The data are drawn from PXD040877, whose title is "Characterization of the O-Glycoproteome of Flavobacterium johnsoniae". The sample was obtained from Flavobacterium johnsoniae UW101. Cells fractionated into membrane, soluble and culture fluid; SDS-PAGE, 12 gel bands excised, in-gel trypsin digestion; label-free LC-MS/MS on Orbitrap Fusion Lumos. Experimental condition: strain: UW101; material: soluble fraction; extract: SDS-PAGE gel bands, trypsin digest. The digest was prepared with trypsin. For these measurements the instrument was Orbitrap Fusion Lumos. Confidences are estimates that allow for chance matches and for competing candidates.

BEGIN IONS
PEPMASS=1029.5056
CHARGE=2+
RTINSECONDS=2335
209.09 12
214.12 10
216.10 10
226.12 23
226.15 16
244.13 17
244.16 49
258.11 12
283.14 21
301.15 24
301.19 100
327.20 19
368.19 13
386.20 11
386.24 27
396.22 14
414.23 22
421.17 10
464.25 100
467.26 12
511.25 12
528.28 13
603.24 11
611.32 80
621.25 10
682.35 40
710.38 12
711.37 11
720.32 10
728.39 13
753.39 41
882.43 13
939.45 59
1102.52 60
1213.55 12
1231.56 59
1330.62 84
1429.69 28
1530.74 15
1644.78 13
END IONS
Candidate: DKGLNTVVEYGEAAFYGPK 0.99
Modified residues: none
Elemental formula: C94H140N22O30
Calculated mass: 2057.0106 Da
Error: -6.8 ppm
Explained intensity: 91%
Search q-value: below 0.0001
Residues whose order the peaks leave open: D1-K2, P18-K19
Annotated peaks: 244.16: y2, 301.19: y3, 464.25: y4, 611.32: y5, 682.35: y6, 753.39: y7, 882.43: y8, 939.45: y9, 1102.52: y10, 1231.56: y11, 1330.62: y12, 1429.69: y13, 1530.74: y14, 1644.78: y15, 244.13: b2, 301.15: b3, 414.23: b4, 528.28: b5, 728.39: b7, 226.15: y2-H2O, 1213.55: y11-H2O, 226.12: b2-H2O, 283.14: b3-H2O, 396.22: b4-H2O, 511.25: b5-NH3, 710.38: b7-H2O, 711.37: b7-NH3, 386.24: a4, 216.10: internal NT, 258.11: internal GEA, 386.20: internal GLNT, 421.17: internal YGEA